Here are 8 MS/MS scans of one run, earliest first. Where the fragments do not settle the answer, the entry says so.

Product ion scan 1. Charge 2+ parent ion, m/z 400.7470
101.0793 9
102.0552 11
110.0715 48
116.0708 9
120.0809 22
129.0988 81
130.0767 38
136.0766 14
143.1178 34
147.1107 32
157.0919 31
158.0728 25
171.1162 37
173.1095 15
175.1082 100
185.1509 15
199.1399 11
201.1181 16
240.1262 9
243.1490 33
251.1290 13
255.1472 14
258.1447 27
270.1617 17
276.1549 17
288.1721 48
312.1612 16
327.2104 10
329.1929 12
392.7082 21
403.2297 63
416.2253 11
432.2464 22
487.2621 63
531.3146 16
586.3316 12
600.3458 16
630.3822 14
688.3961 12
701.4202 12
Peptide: VAVVGVEK (confident)
Intensity explained: 18% | Precursor neutral mass: 799.479 Da | Order not fixed by the main ion series: G5-V6
Marked peaks:
imm E: 102.0552
a2+: 143.1178
y1+: 147.1107
y2-H2O+: 258.1447
y2+: 276.1549
y4+: 432.2464
y5+: 531.3146
y6+: 630.3822
y7+: 701.4202

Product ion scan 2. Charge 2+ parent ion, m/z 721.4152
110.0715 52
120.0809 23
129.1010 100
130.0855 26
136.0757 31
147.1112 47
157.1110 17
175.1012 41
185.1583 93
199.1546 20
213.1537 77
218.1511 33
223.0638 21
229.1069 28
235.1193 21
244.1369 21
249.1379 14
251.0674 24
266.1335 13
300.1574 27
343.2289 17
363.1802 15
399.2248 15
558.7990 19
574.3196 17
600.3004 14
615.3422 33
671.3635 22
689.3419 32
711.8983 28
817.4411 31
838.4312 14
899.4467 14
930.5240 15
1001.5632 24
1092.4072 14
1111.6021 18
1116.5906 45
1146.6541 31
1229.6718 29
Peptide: VLIDALKDENIAK (confident)
Intensity explained: 42% | Precursor neutral mass: 1440.816 Da | Order not fixed by the main ion series: V1-L2, E9-N10
Marked peaks:
y1-H2O+: 129.1010
y1-NH3+: 130.0855
y1+: 147.1112
y2+: 218.1511
internal IDA: 300.1574
y10++: 558.7990
y5+: 574.3196
y11++: 615.3422
y6+: 689.3419
y7+: 817.4411
y8+: 930.5240
y9+: 1001.5632
b10+: 1111.6021
y10+: 1116.5906
y11+: 1229.6718

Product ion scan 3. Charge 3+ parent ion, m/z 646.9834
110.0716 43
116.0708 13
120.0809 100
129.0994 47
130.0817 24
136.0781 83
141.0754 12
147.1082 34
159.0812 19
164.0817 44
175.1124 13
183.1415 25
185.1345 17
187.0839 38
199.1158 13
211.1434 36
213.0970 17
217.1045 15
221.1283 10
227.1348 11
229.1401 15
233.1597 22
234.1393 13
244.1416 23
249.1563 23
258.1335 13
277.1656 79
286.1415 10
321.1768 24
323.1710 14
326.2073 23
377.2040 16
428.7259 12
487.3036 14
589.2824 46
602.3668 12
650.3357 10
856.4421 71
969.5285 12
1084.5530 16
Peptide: GEVFSSTFDLPAYNHVR (probable)
Intensity explained: 32% | Precursor neutral mass: 1937.928 Da | Order not fixed by the main ion series: G1-V3, F4-F8, P11-R17
Marked peaks:
imm H: 110.0716
imm F: 120.0809
imm Y: 136.0781
b3+: 286.1415
y7++: 428.7259
y7+: 856.4421
y8+: 969.5285
y9+: 1084.5530

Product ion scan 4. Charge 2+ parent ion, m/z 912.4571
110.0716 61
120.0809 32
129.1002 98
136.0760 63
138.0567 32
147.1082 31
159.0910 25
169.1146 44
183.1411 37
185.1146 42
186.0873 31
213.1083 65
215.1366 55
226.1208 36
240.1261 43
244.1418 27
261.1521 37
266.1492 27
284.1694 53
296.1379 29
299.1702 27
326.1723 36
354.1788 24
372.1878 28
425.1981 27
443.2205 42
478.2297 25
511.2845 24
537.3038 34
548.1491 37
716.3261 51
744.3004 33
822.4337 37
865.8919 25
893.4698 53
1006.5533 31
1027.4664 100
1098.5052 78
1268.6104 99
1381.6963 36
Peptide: ASVNALGLAPVDWMDHK (probable)
Intensity explained: 35% | Precursor neutral mass: 1822.900 Da | Order not fixed by the main ion series: A1-N4, G7-L8, P10-D15, H16-K17
Marked peaks:
imm H: 110.0716
imm W: 159.0910
y2+: 284.1694
internal NAL: 299.1702
b4-H2O+: 354.1788
b4+: 372.1878
b5+: 443.2205
internal PVDWMD: 744.3004
y8+: 1027.4664
y9+: 1098.5052
y11+: 1268.6104
y12+: 1381.6963

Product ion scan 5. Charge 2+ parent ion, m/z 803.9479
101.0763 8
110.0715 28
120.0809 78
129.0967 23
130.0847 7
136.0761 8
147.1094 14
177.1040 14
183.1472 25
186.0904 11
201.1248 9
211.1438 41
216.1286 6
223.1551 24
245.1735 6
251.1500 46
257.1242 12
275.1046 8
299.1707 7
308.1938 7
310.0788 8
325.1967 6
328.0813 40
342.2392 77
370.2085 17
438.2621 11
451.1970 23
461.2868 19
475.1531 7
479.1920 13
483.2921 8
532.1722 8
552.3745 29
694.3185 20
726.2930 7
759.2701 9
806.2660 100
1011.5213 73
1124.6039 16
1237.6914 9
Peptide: IAGQLLPC(+45.99)VIHVAAR (possible)
Precursor neutral mass: 1605.881 Da
Marked peaks:
imm H: 110.0715
b4+: 370.2085
b5+: 483.2921
y9+: 1011.5213
y10+: 1124.6039
y11+: 1237.6914

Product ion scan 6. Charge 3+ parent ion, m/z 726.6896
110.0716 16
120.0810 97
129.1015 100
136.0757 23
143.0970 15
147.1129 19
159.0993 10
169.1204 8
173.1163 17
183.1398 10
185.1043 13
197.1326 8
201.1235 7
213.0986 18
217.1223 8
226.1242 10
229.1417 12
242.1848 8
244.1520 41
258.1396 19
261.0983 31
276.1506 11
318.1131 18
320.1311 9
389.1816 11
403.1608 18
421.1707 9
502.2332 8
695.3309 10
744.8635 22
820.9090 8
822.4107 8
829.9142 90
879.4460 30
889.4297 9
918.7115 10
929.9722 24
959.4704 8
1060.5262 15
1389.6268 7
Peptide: DGFTVGIVDDVTHTSLSTGEK (confident)
Intensity explained: 62% | Precursor neutral mass: 2177.047 Da | Order not fixed by the main ion series: D1-F3, G6-I7, D9-V11, T14-G19
Marked peaks:
imm H: 110.0716
imm F: 120.0810
y1-H2O+: 129.1015
y1+: 147.1129
internal TV: 201.1235
y2+: 276.1506
b4-H2O+: 403.1608
b4+: 421.1707
b5-H2O+: 502.2332
y13++: 695.3309
y14++: 744.8635
y16-H2O++: 820.9090
y8+: 822.4107
y16++: 829.9142
y17++: 879.4460
y18++: 929.9722
y9+: 959.4704
y10+: 1060.5262
y13+: 1389.6268

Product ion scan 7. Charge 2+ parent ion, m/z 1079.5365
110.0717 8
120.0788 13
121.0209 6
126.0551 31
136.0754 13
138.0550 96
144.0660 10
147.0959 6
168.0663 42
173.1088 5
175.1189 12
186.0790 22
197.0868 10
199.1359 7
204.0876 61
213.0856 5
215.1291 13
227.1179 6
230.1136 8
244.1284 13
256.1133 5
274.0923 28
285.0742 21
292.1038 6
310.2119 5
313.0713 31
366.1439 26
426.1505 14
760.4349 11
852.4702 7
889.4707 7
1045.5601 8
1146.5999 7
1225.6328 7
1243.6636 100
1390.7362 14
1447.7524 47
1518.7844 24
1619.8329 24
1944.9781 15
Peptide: C(+45.99)YLLTAGFPTGVEGTSNLIR (confident)
Intensity explained: 45% | Precursor neutral mass: 2157.058 Da | Order not fixed by the main ion series: C1-Y2, G11-V12, G14-I19
Marked peaks:
imm F: 120.0788
imm Y: 136.0754
y1+: 175.1189
internal TAG: 230.1136
a2+: 285.0742
b2+: 313.0713
b3+: 426.1505
y7+: 760.4349
y8+: 889.4707
y10+: 1045.5601
y11+: 1146.5999
y12+: 1243.6636
y13+: 1390.7362
y14+: 1447.7524
y15+: 1518.7844
y16+: 1619.8329

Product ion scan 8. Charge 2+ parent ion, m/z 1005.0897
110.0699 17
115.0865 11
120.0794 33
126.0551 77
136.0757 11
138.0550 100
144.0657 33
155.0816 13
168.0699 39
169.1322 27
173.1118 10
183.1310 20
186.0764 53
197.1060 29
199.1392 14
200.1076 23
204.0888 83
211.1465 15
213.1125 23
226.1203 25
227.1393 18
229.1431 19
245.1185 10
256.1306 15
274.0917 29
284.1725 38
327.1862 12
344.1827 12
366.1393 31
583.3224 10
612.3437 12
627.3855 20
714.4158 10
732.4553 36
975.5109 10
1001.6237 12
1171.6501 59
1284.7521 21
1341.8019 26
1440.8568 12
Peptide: LLGLLSQIPVGGFSPVLNGK (probable)
Intensity explained: 13% | Precursor neutral mass: 2008.165 Da | Order not fixed by the main ion series: L1-Q7, P9-F13, P15-K20
Marked peaks:
imm F: 120.0794
y6+: 627.3855
y7+: 714.4158
y12+: 1171.6501
y13+: 1284.7521

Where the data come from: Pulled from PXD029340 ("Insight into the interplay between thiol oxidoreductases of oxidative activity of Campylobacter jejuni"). Sample source (organism): Campylobacter jejuni subsp. jejuni 81116. Periplasmic extracts (TSE osmotic shock), TCA precipitation, TCEP reduction, MMTS blocking, trypsin digestion, Oasis SPE; nanoAcquity UPLC BEH C18 (160 min ACN gradient) coupled to Q Exactive; pooled samples also measured in three m/z ranges. Sample conditions: strain: 81116; genome: CP000814; material: cells; extract: periplasmic proteins (osmotic shock, TCA precipitation); medium: BHI with 5% fetal bovine serum; time: 16-18 h; setting: microaerobic, 37 °C. The protease used was trypsin. Spectra were acquired on Q Exactive.